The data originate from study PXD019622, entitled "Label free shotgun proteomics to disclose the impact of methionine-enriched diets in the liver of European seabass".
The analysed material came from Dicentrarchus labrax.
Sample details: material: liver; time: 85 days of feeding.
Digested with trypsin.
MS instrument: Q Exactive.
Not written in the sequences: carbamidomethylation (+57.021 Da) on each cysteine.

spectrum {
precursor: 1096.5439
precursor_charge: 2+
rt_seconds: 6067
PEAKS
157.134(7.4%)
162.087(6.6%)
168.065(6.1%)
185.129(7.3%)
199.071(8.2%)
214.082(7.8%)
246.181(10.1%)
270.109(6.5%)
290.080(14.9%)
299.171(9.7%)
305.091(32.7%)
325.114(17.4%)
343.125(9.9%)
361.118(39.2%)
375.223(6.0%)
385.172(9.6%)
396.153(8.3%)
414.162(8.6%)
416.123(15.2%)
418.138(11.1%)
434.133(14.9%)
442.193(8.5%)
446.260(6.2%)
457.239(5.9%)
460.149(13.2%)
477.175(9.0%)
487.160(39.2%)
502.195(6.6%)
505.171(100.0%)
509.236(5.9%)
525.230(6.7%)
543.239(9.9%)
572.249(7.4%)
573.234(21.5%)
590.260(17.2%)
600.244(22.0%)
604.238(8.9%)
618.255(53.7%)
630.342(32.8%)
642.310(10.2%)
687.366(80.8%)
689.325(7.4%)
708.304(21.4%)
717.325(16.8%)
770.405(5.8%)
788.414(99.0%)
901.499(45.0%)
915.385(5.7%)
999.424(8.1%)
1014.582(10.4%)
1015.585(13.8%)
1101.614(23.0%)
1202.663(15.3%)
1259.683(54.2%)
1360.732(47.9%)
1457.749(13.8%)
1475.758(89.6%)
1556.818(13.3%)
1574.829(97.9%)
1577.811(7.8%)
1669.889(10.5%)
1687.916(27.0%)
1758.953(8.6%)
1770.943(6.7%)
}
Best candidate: SGCEAIVDTGTSLITGPSAEVK (confidence 99%)
Modified residues: only the fixed ones
Molecular formula: C91H154N24O36S
Mass error: +2.5 ppm
Bonds covered: 17 of 21
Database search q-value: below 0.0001
Protein match: Cathepsin D (ctsd, A0A8C4I4Q0)
Position in protein: 277-298
Species: Dicentrarchus labrax
Residues whose order the peaks leave open: S1-C3, P17-S18, V21-K22
Annotated peaks: 157.13 = int. AI-CO, 185.13 = int. AI, 246.18 = y2, 290.08 = int. CE, 305.09 = b3, 361.12 = int. CEA, 375.22 = y3, 385.17 = int. PSAE, 416.12 = b4-H2O, 418.14 = int. GCEA, 434.13 = b4, 446.26 = y4, 477.18 = a5, 487.16 = b5-H2O, 505.17 = b5, 590.26 = a6, 600.24 = b6-H2O, 618.26 = b6, 630.34 = y6, 687.37 = y7, 689.33 = a7, 717.33 = b7, 770.41 = y8-H2O, 788.41 = y8, 901.50 = y9, 915.39 = b9-H2O, 1014.58 = y10, 1101.61 = y11, 1202.66 = y12, 1259.68 = y13, 1360.73 = y14, 1457.75 = y15-H2O, 1475.76 = y15, 1556.82 = y16-H2O, 1574.83 = y16, 1669.89 = y17-H2O, 1687.92 = y17, 1758.95 = y18